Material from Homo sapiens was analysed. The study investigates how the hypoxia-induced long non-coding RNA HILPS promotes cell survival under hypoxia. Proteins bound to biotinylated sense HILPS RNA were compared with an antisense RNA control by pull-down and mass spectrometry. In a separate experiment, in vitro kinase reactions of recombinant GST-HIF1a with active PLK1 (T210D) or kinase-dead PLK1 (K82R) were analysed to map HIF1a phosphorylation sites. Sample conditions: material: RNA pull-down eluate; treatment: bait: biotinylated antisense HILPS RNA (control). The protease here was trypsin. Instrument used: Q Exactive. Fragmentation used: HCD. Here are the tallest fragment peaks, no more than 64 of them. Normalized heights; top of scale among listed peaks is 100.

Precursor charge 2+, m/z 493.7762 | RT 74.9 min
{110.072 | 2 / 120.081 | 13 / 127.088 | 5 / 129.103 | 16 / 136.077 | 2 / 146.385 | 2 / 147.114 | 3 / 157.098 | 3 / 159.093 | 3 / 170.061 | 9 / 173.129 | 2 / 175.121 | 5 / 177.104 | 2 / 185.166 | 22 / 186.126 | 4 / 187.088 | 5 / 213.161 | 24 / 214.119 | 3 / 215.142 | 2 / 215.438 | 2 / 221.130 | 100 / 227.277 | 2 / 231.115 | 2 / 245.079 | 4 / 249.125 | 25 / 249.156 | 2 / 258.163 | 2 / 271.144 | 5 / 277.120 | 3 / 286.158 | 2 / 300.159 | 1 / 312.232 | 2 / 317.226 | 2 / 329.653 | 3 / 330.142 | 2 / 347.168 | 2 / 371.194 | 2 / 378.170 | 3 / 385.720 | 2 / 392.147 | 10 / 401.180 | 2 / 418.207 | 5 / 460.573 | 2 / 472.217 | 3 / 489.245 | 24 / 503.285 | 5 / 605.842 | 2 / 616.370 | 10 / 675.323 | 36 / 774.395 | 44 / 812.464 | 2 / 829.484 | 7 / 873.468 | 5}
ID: LVVWAAD[Carbamidomethyl]R
Assignment confidence: 0.90
Alternatives: nothing close
PTMs: carbamidomethylation on D7; Molecular formula: C45H71N13O12; Monoisotopic mass: 985.5345 Da; Matched intensity: 41%; Protein: Methylcrotonoyl-CoA carboxylase subunit alpha, mitochondrial (MCCC1, Q96RQ3); Order not fixed by the main ion series: none
Explained peaks:
159.093	imm. W
175.121	y1
185.166	a2
213.161	b2
258.163	internal-VW-CO
286.158	internal-VW
312.232	b3
329.653	y5-NH3^2
330.142	y2-NH3
347.168	y2
401.180	y3-NH3
418.207	y3
472.217	y4-NH3
489.245	y4
675.323	y5
774.395	y6
873.468	y7